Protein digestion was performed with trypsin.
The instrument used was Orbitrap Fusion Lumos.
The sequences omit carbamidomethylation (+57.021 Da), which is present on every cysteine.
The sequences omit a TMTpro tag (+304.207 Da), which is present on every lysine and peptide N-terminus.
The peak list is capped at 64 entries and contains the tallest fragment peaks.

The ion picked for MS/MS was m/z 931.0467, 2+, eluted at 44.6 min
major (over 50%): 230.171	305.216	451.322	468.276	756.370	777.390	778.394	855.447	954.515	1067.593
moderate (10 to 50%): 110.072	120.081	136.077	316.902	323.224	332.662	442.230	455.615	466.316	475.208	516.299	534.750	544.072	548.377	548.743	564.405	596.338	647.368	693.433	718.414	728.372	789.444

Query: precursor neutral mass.
1860.079 Da, calculated as (m/z − 1.00728) × 2.

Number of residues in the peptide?
Peptide length = 10 residues.

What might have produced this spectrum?
YQCVVLTEIK
P(correct): 0.99

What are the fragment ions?
y1 at 451.322, y2 at 564.405, b1 at 468.276, b2 at 596.338, b3 at 756.370, b4 at 855.447, b5 at 954.515, b6 at 1067.593, a3 at 728.372, immonium Y at 136.077, tag ion at 305.216

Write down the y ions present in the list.
y1 and y2.

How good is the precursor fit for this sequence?
The calculated value is m/z 931.0411, and the resulting error is +6.0 ppm.

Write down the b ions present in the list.
b1, b2, b3, b4, b5 and b6.